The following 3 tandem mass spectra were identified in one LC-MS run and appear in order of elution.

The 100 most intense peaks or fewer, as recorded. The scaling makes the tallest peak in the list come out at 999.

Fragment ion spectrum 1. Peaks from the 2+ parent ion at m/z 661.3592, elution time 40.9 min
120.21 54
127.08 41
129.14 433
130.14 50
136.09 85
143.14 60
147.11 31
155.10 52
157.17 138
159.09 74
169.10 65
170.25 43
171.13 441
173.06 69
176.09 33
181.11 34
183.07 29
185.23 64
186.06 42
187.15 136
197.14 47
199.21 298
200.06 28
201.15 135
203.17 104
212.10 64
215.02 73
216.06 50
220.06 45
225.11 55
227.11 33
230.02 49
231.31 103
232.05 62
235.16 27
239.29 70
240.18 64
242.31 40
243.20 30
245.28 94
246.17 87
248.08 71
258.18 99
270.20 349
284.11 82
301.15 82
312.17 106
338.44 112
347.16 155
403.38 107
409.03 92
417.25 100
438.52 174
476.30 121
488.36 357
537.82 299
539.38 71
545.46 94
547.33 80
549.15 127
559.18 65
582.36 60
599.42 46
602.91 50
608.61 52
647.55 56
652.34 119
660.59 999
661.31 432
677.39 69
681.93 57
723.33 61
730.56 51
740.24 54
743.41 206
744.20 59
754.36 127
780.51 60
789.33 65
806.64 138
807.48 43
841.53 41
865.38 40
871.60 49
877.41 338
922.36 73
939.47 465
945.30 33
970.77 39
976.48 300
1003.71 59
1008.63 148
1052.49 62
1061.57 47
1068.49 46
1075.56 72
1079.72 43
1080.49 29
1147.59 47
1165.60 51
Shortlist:
- VGLIGQTNYSAAK [confident]
Chemical formula: C58H96N16O19
Matched intensity: 18%
Backbone bonds with an ion: 6 of 12
Measured neutral mass: 1320.704 Da
Order taken from the database: V1-G2, G5-Q6, T7-N8, Y9-A12
Peak annotations:
ion	m/z
y9+	939.47
a2+	129.14
b3+	270.20
b2+	157.17
y2-NH3+	201.15
y7+	754.36
Y immonium	136.09
y5+	539.38
y10+	1052.49
y11+	1165.60
a3+	242.31
y1+	147.11

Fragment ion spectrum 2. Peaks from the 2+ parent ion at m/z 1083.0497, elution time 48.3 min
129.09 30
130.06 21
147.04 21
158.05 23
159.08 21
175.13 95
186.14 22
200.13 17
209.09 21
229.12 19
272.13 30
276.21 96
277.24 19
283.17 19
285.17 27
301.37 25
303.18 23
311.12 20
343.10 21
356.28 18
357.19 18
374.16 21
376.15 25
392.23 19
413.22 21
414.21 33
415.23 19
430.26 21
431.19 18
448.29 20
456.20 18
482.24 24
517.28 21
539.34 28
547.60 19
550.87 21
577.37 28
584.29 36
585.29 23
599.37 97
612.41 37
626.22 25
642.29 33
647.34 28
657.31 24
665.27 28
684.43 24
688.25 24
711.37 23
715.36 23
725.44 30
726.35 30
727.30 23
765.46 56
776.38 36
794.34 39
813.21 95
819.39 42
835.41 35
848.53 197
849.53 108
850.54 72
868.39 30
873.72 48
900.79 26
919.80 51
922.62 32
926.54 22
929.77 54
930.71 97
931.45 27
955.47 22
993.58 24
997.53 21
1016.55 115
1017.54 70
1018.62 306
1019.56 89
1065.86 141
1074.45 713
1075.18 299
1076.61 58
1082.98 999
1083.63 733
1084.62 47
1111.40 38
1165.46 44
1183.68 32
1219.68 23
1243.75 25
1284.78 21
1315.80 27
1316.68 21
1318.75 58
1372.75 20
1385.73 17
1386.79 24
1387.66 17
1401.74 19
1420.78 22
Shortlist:
- QGAASIHQFEIMPRPPETR [confident]
Chemical formula: C94H149N29O28S
Matched intensity: 19%
Backbone bonds with an ion: 6 of 18
Measured neutral mass: 2164.085 Da
Order taken from the database: Q1-G2, A3-H7, F9-R14, P15-E17
Peak annotations:
ion	m/z
precursor-H2O++	1074.45
y5+	599.37
y2+	276.21
y1+	175.13
a8+	765.46
b8-NH3+	776.38
b9-H2O+	922.62
b7-H2O+	647.34
b7+	665.27
b2+	186.14
b4-NH3+	311.12
y11+	1372.75
a3+	229.12

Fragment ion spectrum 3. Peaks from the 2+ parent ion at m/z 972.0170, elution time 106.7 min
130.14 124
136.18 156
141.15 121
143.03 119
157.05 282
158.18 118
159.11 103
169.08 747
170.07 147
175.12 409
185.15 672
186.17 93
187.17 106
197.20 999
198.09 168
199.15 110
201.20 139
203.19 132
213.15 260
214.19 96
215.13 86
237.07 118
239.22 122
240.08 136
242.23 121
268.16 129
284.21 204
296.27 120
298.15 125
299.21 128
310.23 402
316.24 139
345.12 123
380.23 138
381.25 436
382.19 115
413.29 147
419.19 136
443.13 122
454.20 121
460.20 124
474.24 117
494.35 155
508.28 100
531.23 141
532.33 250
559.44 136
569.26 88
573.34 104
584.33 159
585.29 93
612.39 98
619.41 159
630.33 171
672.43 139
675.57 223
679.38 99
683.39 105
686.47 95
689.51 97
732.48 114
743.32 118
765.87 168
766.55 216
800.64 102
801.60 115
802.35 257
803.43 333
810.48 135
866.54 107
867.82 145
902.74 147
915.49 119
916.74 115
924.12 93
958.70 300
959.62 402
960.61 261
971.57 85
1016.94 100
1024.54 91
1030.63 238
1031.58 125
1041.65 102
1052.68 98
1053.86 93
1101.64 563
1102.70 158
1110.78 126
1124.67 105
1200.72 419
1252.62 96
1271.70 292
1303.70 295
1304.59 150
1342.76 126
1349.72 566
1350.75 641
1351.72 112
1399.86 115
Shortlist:
- IVDDTGAAVAAGVVGDLLMR [confident]
Chemical formula: C83H143N23O28S
Matched intensity: 31%
Backbone bonds with an ion: 15 of 19
Measured neutral mass: 1942.019 Da
Order taken from the database: V14-D16, L18-M19
Peak annotations:
ion	m/z
a2+	185.15
y11+	1101.64
y12+	1200.72
y1+	175.12
b3-H2O+	310.23
y9+	959.62
y7+	803.43
y13+	1271.70
y9+ iso1	960.61
b2+	213.15
y4+	532.33
y10+	1030.63
y5-NH3+	630.33
y11+ iso1	1102.70
y3+	419.19
y14+	1342.76
y10+ iso1	1031.58
b4+	443.13
y19++	915.49
b8+	743.32
y15+	1399.86
a6+	573.34
b12+	1041.65

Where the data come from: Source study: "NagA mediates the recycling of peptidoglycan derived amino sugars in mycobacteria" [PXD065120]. The analysed material came from Mycolicibacterium smegmatis. Experimental condition: material: whole cells; medium: Middlebrook 7H9; time: mid-exponential phase (OD600 0.8); genotype: wild type. The proteins underwent trypsin digestion. The measurements were made on Orbitrap Fusion. Fragment m/z values are accurate only to about 0.5.